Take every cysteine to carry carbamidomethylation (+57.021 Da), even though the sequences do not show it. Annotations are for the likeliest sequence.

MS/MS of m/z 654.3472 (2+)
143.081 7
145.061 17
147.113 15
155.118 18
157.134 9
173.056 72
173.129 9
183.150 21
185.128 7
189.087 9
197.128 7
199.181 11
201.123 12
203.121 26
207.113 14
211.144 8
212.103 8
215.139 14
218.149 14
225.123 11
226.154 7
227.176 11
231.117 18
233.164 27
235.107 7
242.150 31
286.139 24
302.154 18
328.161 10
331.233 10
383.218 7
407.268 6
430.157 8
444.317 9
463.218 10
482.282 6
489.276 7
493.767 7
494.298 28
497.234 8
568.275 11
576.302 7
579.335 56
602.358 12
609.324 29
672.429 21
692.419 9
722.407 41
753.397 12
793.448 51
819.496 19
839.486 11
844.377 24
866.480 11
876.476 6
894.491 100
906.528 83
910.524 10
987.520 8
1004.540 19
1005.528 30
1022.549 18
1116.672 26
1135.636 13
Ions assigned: y1 +K (147.11), y3 +FL (407.27), y4 +S (494.30), y5 +D (609.32), y6 +L (722.41), y7 +A (793.45), y8 +T (894.49), y9 +Q (1022.55), y10 +L (1135.64), b1 +(carb)-E (173.06), b2 +L (286.14), y8-18 (876.48), y9-18 (1004.54), y9-17 (1005.53), b4-18 (497.23), b5-18 (568.28), a1 (145.06), int. AL-28 (157.13), int. AL (185.13), int. SF-28 (207.11), int. SF (235.11), int. LQ (242.15), int. LDSF (463.22)
ID: (carb)-ELQTALDSFLK, 0.90
Elemental formula: C58H94N14O20
Theoretical neutral mass: 1306.6769 Da
Precursor mass error: +2.3 ppm
Intensity explained: 47%
Bond coverage: 9 of 10
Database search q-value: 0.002
Species: Nematostella vectensis
Neutral mass: 1306.680 Da
Residues the ladder does not order: F9-L10

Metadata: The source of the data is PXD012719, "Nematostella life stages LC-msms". Species of origin: Nematostella vectensis. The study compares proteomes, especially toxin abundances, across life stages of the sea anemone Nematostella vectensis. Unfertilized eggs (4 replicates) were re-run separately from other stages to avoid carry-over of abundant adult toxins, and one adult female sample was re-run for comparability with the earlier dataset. The proteins had been digested by trypsin. Analysis was carried out on Q Exactive. These are deconvoluted peaks, so an ion of higher charge, the precursor included, can appear at its 1+ m/z.